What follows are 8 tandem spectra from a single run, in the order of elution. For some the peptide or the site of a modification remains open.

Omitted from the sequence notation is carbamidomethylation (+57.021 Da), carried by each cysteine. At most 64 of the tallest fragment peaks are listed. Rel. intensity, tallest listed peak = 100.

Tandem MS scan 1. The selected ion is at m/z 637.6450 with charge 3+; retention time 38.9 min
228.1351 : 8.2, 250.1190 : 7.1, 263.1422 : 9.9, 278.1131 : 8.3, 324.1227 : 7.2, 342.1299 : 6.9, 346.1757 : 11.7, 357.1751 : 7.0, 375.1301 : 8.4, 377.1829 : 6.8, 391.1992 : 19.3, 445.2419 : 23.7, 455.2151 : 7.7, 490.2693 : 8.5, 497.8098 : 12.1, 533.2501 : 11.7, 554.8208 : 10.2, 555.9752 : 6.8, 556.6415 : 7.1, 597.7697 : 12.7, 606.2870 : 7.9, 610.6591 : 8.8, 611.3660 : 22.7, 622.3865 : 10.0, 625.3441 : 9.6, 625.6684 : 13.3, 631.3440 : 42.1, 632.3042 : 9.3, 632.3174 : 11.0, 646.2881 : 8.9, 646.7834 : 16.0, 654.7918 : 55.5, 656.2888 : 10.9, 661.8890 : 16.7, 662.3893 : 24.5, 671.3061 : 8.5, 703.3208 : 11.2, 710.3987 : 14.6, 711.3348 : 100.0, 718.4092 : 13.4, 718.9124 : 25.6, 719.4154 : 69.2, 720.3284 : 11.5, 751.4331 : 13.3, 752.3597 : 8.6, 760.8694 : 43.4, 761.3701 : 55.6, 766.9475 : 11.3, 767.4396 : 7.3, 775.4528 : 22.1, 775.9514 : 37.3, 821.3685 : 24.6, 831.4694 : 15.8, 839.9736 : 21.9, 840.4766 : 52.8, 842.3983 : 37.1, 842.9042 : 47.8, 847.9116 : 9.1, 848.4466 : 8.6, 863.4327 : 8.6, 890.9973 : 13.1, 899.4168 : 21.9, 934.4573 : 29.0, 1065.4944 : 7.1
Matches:
- INYVINEMITNHMYR (prob. 0.99)
Precursor mass error: -2.5 ppm
Neutral mass: 1909.913 Da
Peak annotations:
b2	228.1351
internal MIT	346.1757
internal INE	357.1751
internal NEM	375.1301
internal NYV	377.1829
b3	391.1992
b4	490.2693
y8++	533.2501
y9++	597.7697
y4	606.2870
y10-NH3++	646.2881
y10++	654.7918
y11++	711.3348
y5	720.3284
y12-NH3++	752.3597
y12++	760.8694
y12++ M+1	761.3701
y6	821.3685
y13++	842.3983
y13++ M+1	842.9042
y14++	899.4168
y7	934.4573
y8	1065.4944

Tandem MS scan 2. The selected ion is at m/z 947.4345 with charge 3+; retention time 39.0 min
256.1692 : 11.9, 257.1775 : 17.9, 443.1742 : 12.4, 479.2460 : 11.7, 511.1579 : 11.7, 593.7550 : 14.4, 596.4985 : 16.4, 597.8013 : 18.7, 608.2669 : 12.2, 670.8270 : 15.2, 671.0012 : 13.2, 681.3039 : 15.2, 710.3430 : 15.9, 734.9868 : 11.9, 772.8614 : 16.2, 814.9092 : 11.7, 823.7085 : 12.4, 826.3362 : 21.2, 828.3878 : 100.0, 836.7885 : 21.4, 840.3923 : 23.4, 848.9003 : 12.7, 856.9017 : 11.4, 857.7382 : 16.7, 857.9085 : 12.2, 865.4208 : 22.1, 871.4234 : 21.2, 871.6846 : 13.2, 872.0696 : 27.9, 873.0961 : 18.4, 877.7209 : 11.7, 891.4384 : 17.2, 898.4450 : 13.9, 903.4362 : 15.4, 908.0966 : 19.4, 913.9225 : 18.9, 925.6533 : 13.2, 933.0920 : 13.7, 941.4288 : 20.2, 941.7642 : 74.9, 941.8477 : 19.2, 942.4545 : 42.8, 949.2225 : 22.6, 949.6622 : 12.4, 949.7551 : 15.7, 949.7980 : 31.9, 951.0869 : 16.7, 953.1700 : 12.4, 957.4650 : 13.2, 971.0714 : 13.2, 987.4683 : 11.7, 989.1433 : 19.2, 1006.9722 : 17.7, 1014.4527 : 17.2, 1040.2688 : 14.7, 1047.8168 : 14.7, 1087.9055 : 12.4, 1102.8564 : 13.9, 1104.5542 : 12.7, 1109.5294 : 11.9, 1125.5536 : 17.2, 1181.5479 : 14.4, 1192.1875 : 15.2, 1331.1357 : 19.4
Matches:
- VEEHENFKGTLEELGNWSFDGSSTK (prob. 0.60)
- anything else (prob. 0.40)
Neutral mass: 2839.282 Da
Peak annotations:
y5	479.2460
y8	828.3878
b15++	856.9017
b16++	913.9225
p-H2O+++	941.4288
p-NH3+++	941.7642
b17++	1006.9722
y9	1014.4527
b20++	1181.5479

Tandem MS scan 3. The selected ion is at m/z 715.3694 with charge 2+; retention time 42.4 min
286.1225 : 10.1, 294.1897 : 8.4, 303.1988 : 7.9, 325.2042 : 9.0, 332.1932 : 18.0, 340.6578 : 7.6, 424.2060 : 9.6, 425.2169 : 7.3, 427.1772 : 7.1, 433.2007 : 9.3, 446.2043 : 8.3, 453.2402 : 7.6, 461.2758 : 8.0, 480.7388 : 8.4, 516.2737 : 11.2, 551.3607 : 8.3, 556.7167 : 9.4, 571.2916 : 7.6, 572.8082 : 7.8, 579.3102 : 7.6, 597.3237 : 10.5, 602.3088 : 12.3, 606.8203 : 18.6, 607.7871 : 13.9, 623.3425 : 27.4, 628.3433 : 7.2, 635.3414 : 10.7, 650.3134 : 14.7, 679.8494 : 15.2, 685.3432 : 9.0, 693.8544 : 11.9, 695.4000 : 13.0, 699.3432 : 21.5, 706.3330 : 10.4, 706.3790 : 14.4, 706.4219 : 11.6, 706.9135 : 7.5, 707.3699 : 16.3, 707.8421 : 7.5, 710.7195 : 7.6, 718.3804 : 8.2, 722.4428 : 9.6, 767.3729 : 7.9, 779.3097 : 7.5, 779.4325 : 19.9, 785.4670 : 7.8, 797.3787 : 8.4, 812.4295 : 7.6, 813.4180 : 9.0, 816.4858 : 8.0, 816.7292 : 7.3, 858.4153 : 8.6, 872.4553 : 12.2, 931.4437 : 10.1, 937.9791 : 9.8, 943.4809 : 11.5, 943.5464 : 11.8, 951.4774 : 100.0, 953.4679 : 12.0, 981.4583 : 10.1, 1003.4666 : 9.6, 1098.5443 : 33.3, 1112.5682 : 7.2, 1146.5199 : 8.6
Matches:
- AFLFGDGVFETVK (prob. 0.90)
Precursor mass error: -3.3 ppm
Neutral mass: 1428.724 Da
Peak annotations:
b3	332.1932
y11-H2O++	597.3237
y5	623.3425
y12++	679.8494
p-H2O++	706.3790
y7	779.4325
y9	951.4774
y10	1098.5443

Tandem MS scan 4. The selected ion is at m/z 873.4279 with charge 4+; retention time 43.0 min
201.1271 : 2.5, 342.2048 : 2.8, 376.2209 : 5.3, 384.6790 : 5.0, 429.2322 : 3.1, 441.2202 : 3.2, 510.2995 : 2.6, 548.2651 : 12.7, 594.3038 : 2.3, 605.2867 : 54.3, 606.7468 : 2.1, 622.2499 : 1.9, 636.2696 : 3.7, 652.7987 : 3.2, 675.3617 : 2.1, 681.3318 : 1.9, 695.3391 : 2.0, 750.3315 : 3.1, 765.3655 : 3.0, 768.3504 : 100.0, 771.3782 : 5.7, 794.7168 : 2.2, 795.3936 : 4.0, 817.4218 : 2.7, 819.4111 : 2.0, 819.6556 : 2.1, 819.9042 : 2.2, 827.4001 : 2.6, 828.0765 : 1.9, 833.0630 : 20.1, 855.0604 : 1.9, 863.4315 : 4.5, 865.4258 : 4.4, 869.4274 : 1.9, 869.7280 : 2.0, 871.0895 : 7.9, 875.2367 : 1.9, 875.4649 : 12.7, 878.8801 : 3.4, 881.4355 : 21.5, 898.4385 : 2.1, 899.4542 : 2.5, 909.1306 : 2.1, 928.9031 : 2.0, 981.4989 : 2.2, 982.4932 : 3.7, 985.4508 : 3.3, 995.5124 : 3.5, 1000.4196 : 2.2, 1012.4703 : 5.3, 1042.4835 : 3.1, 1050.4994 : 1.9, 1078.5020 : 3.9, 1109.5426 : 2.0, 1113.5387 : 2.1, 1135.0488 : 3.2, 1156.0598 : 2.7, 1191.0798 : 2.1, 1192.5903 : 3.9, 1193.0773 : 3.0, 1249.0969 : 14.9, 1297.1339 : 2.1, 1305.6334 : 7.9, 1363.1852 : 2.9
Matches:
- DLLSVLTAASHKLDHSEGSFDSADLIYGGDTQK (prob. 0.90)
Precursor mass error: -2.1 ppm
Neutral mass: 3489.682 Da
Peak annotations:
b3	342.2048
y3	376.2209
y7++	384.6790
b4	429.2322
y8++	441.2202
y5	548.2651
y6	605.2867
y7-H2O	750.3315
y14++	765.3655
y7	768.3504
b23+++	794.7168
b24+++	833.0630
y8-H2O	863.4315
y24+++	869.7280
y8	881.4355
b19++	981.4989
y30+++	1050.4994
y10	1109.5426
b22++	1156.0598
b24++	1249.0969
b25-NH3++	1297.1339
b25++	1305.6334

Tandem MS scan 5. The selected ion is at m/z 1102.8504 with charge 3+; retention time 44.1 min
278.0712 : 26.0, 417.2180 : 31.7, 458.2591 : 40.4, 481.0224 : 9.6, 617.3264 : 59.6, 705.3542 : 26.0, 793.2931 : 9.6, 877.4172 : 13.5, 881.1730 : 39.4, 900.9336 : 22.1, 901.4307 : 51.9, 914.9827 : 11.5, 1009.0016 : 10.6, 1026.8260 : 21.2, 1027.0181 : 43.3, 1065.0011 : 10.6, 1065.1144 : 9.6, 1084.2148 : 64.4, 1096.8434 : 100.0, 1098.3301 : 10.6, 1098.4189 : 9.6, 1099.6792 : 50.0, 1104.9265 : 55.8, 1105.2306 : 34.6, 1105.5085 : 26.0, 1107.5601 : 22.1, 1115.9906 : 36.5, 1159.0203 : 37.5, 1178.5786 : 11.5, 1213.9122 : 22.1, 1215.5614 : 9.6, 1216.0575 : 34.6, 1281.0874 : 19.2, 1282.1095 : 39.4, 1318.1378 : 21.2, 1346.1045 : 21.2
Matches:
- EGFNSEEASEVIHKEIEEATSLEMPMLEK (prob. 0.60)
- anything else (prob. 0.40)
Neutral mass: 3305.529 Da
Peak annotations:
y5	617.3264
b7	793.2931
y7	877.4172
b19++	1065.0011
p-H2O+++	1096.8434
b21++	1159.0203
y10	1178.5786
b22++	1215.5614

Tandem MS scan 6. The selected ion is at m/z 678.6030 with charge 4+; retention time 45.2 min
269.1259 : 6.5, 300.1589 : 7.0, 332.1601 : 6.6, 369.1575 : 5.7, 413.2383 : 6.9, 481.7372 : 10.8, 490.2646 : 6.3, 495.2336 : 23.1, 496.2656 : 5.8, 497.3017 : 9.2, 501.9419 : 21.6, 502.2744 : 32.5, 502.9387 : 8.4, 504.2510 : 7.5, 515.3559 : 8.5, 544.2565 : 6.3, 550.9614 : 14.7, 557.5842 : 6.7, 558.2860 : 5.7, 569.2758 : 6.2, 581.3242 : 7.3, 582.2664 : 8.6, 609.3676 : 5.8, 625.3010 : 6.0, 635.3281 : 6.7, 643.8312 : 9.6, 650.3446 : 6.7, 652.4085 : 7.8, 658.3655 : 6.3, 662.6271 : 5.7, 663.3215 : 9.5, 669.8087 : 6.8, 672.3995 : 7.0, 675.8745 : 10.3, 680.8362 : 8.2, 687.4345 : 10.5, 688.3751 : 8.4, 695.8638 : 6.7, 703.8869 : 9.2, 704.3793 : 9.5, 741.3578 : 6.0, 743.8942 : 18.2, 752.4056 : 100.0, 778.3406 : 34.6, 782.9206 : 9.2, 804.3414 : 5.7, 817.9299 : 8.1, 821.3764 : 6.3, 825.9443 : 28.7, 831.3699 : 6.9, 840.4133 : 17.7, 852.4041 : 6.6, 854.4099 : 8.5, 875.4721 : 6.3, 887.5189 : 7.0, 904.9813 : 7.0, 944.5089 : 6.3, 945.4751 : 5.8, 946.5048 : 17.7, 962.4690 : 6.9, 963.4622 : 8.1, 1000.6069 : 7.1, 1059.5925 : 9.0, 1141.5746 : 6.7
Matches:
- MMSSLLDLAVFPGNQGGPLMHIIAAK (prob. 0.90)
Precursor mass error: -6.6 ppm
Neutral mass: 2710.383 Da
Peak annotations:
internal PGN	269.1259
internal LDLA	413.2383
y9++	497.3017
y15+++	501.9419
y15+++ M+1	502.2744
y5	515.3559
y16+++	550.9614
a6	635.3281
y6	652.4085
b6	663.3215
y14++	703.8869
y15-NH3++	743.8942
y15++	752.4056
b7	778.3406
y16++	825.9443
y17++	875.4721
b9	962.4690

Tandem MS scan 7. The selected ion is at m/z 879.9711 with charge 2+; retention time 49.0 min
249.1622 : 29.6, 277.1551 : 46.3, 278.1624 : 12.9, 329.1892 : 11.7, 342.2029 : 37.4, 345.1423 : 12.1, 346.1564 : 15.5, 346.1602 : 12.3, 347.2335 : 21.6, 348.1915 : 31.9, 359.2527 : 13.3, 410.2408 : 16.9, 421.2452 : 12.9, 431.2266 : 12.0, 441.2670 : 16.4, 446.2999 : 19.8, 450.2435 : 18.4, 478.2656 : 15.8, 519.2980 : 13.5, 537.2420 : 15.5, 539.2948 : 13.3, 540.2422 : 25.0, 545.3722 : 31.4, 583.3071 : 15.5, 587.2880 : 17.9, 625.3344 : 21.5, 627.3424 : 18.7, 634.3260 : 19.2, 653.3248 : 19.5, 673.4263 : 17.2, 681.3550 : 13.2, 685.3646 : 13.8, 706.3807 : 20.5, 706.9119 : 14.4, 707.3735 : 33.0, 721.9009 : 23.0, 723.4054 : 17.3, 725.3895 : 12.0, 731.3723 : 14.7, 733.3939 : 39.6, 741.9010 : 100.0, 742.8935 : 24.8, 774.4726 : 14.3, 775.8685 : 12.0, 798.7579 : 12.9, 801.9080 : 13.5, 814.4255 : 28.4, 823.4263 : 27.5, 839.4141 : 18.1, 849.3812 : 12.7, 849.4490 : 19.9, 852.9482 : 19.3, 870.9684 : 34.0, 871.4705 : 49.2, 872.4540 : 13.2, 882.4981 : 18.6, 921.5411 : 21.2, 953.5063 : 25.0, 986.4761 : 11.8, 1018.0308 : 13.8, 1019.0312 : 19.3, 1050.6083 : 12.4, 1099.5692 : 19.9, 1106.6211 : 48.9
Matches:
- IYATGFGQFTQVVSLK (prob. 0.99)
Precursor mass error: -4.3 ppm
Neutral mass: 1757.928 Da
Peak annotations:
a2	249.1622
b2	277.1551
y3	347.2335
b3	348.1915
b4-H2O	431.2266
y4	446.2999
y5	545.3722
a6	625.3344
y11++	627.3424
b6	653.3248
y6	673.4263
y13++	706.3807
y14-NH3++	733.3939
y14++	741.9010
y7	774.4726
y15-H2O++	814.4255
y15++	823.4263
p-H2O++	870.9684
p-NH3++	871.4705
y8	921.5411
y10	1106.6211

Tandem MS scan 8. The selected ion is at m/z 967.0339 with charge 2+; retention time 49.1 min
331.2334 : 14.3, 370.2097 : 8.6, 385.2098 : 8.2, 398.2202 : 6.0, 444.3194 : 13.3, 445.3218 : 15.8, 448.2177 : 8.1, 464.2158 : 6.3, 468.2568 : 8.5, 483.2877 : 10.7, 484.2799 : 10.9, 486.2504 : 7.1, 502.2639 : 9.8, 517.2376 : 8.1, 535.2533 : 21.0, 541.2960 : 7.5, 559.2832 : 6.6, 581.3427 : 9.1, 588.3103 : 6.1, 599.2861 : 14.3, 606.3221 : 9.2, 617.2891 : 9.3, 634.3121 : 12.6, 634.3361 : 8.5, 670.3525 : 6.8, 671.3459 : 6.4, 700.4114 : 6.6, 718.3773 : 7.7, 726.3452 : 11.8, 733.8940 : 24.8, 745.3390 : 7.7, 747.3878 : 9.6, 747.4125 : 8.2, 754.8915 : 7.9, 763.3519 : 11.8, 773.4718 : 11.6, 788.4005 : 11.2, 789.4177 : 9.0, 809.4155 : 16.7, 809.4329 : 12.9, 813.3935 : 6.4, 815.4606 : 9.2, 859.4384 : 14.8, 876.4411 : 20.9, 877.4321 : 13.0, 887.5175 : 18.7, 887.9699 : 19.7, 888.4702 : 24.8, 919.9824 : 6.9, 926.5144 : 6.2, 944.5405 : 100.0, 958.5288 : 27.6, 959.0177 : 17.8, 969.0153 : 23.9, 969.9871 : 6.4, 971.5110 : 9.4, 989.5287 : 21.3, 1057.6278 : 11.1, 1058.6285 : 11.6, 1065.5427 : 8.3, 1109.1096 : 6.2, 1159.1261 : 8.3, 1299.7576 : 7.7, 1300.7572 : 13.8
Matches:
- GLYNSVELLGNTEVILAK (prob. 0.99)
Precursor mass error: -1.8 ppm
Neutral mass: 1932.053 Da
Peak annotations:
y3	331.2334
y4	444.3194
b4	448.2177
internal YNSV	464.2158
b5-H2O	517.2376
b5	535.2533
a6	606.3221
b6-NH3	617.2891
b6	634.3121
b7-H2O	745.3390
b7	763.3519
y7	773.4718
b8	876.4411
y8	887.5175
y9-H2O	926.5144
y9	944.5405
p-NH3++	958.5288
b9-H2O	971.5110
b9	989.5287
y10	1057.6278
y10 M+1	1058.6285
y12	1299.7576

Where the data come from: The sample was obtained from Flavobacterium sp. F52. The enzyme used for digestion was trypsin. The instrument in this experiment was Orbitrap Fusion.